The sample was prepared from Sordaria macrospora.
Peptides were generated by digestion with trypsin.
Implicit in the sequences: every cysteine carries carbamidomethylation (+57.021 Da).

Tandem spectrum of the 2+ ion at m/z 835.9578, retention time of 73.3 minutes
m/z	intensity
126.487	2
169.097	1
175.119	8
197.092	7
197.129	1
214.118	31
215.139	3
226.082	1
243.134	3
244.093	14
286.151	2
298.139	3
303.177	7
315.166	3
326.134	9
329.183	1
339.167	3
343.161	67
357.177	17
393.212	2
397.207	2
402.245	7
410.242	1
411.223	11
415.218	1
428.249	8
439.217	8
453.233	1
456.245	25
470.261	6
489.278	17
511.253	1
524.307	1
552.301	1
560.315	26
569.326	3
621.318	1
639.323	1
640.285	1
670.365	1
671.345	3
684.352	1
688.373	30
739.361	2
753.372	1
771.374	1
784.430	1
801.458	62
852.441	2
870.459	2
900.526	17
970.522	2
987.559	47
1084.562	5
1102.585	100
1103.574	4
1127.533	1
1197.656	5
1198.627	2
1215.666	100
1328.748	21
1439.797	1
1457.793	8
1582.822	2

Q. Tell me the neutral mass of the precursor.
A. 1669.901 Da, obtained as 2 × (m/z − 1.00728).

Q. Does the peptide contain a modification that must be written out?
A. The answer is no.

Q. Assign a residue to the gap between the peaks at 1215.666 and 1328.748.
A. A residue mass of 113.084, that of leucine or isoleucine (L/I), matches the observed gap of 113.082.

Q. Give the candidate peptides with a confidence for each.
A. VNEIIDSVLQASVQR, probability 99%

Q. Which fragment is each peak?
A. {"1102.59": "y10", "1215.67": "y11", "343.16": "b3", "801.46": "y7", "987.56": "y9", "214.12": "b2", "688.37": "y6", "560.32": "y5", "456.25": "b4", "1328.75": "y12", "357.18": "internal-NEI", "489.28": "y4", "900.53": "y8", "244.09": "internal-NE", "326.13": "b3-NH3", "428.25": "a4", "175.12": "y1", "439.22": "b4-NH3", "1457.79": "y13", "402.25": "y3", "197.09": "b2-NH3", "303.18": "y2", "470.26": "internal-NEII", "1197.66": "y11-H2O", "243.13": "internal-EI", "569.33": "b5", "315.17": "a3", "671.35": "y6-NH3", "215.14": "internal-EI-CO", "339.17": "internal-NEI-H2O", "970.52": "y9-NH3", "852.44": "b8-H2O", "870.46": "b8", "286.15": "y2-NH3", "784.43": "y7-NH3", "753.37": "b7-H2O", "670.37": "y6-H2O", "226.08": "internal-NE-H2O", "684.35": "b6", "552.30": "b5-NH3", "415.22": "internal-IDSV"}

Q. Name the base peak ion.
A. m/z: 1102.585 | Ion: y10 | Description: the last 10 residues (DSVLQASVQR), charge 1+

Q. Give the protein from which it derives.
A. Cytoskeleton assembly control protein SLA2 (SMACR_05400, A0A8S8ZMF4), residues 643 to 657.